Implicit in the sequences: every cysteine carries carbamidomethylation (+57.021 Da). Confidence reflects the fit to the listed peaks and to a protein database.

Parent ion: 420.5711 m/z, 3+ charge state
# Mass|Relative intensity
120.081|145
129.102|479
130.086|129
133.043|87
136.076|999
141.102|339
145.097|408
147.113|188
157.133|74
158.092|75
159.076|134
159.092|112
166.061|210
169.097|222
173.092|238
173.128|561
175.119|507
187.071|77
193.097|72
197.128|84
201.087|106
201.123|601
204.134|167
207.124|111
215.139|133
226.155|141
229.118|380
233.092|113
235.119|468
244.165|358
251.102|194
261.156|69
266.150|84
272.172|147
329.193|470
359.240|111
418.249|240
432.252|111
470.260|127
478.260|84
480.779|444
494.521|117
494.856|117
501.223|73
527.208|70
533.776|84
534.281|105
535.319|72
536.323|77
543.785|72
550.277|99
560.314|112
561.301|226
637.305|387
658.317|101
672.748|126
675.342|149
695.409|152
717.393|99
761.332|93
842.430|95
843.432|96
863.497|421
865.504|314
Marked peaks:
| m/z | ion |
|---|---|
| 147.113 | y1 +K |
| 244.165 | y2 +P |
| 470.260 | y4 +PE |
| 695.409 | y6 +PK |
| 863.497 | y8 +PA |
| 432.252 | y8^2 |
| 480.779 | y9^2 +P |
| 229.118 | b2 +VE |
| 129.102 | y1-H2O |
| 130.086 | y1-NH3 |
| 226.155 | y2-H2O |
| 201.123 | a2 |
| 266.150 | int APP |
Best candidate: VEAPPAPKPEPK (confidence 0.99)
Mods: none | Calculated mass: 1258.6921 Da | Mass error: -0.5 ppm | Matched intensity: 28% | Backbone bonds with an ion: 7 of 11 | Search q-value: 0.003 | Precursor neutral mass: 1258.691 Da | Residues the ladder does not order: V1-E2, P5-A6, P7-K8, P9-E10

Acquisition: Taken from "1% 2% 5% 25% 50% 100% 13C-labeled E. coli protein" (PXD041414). Organism: Escherichia coli. Proteolytic enzyme: trypsin. The instrument in this experiment was Orbitrap Fusion; ions were fragmented by HCD.